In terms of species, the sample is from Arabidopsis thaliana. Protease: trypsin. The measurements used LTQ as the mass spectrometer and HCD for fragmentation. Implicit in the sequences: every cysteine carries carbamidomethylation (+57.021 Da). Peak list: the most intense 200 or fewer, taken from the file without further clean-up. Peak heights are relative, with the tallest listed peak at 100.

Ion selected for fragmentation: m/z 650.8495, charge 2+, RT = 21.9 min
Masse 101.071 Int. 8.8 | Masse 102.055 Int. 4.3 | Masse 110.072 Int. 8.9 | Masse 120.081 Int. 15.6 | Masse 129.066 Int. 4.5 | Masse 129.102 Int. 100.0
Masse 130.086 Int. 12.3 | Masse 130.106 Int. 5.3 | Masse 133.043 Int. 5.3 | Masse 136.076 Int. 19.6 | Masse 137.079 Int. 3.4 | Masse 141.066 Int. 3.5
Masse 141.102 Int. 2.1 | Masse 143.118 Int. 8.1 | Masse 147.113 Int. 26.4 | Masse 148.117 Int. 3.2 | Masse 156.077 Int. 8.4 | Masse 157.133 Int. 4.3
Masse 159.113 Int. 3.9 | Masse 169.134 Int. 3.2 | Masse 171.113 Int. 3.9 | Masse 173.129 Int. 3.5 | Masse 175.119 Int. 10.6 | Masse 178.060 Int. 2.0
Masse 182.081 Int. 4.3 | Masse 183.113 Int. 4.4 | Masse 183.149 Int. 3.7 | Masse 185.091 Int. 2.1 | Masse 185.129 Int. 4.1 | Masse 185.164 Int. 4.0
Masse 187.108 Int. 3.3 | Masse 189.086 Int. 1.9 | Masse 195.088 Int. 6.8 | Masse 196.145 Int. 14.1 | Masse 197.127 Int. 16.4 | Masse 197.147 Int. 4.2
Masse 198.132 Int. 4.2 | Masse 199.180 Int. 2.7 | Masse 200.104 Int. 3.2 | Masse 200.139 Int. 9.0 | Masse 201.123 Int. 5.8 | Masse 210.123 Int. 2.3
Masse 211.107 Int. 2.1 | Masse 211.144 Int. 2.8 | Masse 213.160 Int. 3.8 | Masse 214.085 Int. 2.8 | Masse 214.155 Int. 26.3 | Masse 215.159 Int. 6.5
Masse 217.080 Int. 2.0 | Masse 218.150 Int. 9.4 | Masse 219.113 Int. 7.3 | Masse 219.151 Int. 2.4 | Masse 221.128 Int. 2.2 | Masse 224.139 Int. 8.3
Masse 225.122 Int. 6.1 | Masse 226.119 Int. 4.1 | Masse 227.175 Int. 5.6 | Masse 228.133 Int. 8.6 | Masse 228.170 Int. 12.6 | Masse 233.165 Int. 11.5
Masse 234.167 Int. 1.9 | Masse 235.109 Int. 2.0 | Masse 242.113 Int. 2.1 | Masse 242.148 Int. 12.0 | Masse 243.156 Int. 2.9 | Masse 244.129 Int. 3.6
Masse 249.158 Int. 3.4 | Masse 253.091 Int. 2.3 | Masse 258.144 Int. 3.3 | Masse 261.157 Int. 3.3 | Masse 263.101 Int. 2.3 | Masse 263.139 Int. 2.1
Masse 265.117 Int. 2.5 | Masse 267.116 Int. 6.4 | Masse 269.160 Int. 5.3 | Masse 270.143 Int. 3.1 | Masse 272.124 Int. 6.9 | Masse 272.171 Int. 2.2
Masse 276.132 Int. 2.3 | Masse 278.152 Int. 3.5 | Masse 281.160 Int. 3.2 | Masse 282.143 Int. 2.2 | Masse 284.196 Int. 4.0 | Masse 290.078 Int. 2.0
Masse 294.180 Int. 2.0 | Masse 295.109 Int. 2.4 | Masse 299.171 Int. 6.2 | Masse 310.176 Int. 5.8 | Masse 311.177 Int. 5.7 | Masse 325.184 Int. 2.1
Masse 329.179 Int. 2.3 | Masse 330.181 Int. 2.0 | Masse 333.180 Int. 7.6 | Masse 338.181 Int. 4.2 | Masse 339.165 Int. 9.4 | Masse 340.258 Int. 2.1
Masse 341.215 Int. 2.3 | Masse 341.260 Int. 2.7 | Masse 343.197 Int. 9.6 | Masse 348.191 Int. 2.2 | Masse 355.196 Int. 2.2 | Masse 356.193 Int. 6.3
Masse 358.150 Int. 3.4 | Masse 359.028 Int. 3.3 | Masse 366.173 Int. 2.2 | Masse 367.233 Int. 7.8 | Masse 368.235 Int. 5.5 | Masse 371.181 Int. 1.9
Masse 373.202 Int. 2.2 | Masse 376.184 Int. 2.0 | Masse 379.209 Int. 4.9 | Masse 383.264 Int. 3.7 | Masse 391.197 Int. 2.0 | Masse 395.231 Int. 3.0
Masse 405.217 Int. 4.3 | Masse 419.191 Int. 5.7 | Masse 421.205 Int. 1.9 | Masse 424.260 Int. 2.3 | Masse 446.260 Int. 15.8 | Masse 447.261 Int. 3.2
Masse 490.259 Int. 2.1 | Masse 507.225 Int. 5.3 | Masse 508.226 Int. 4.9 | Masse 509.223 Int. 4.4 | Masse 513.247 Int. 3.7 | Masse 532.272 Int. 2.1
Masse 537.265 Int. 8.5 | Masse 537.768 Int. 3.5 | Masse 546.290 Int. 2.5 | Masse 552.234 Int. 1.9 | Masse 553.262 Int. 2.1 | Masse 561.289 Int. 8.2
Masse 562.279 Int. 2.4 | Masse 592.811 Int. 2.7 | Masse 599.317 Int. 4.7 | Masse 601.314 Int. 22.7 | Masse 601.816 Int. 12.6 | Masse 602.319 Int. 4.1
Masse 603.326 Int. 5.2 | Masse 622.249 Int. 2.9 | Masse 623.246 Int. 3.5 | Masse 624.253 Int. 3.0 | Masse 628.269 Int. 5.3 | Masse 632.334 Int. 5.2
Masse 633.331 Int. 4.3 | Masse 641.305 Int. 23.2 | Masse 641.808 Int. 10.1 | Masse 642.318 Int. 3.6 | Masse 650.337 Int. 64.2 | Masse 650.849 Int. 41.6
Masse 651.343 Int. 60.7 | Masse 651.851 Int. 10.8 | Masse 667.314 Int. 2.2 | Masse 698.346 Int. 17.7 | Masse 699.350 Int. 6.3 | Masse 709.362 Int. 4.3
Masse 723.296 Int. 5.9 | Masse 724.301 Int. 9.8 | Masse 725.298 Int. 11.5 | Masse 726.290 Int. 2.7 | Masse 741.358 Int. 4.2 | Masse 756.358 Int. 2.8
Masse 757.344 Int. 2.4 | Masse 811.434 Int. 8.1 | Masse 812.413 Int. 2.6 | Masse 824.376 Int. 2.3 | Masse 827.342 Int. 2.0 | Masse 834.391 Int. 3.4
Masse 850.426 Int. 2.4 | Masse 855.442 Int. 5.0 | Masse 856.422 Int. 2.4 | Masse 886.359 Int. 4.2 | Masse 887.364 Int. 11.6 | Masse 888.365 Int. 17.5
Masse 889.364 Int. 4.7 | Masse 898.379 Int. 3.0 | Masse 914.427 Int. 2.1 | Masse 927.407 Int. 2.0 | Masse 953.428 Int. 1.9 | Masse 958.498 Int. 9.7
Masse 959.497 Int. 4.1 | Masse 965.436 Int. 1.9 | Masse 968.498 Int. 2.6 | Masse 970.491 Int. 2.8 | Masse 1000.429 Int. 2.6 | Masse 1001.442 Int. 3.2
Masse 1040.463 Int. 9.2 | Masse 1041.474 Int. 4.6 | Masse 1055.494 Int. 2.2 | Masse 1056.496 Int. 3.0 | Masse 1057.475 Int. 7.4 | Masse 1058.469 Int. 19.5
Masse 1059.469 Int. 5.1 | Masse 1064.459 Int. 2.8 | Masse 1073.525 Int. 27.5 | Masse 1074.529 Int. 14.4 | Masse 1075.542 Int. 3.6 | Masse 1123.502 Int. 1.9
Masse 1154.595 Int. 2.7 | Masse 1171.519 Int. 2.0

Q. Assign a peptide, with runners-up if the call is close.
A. VKDFIHDIGEK
Confidence: 0.99

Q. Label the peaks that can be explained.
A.
ion	m/z
y1	147.113
y3	333.180
y4	446.260
y5	561.289
y6	698.346
y7	811.434
y8	958.498
y9	1073.525
y9(2+)	537.265
y10(2+)	601.314
b2	228.170
b3	343.197
b7	855.442
y1-18	129.102
y1-17	130.086
y2-18	258.144
y9-17	1056.496
b2-17	211.144
b3-18	325.184
precursor(2+)	650.849
int DFI	376.184
int KDF	391.197
int DFIH	513.247
immonium E	102.055
immonium H	110.072
immonium F	120.081
y1-18 13C	130.106
y1 13C	148.117
y4 13C	447.261
y9(2+) 13C	537.768
y10(2+) 13C	601.816
y10(2+) 13C2	602.319
y6 13C	699.350
y8 13C	959.497
y9 13C	1074.529
Likely interfering peptide: QLGLYTDCEAK/2 at m/z 649.31, with y2 218.150, b2 242.148, b3 299.171, y4 507.225, y5 622.249, y6 723.296, y7 886.359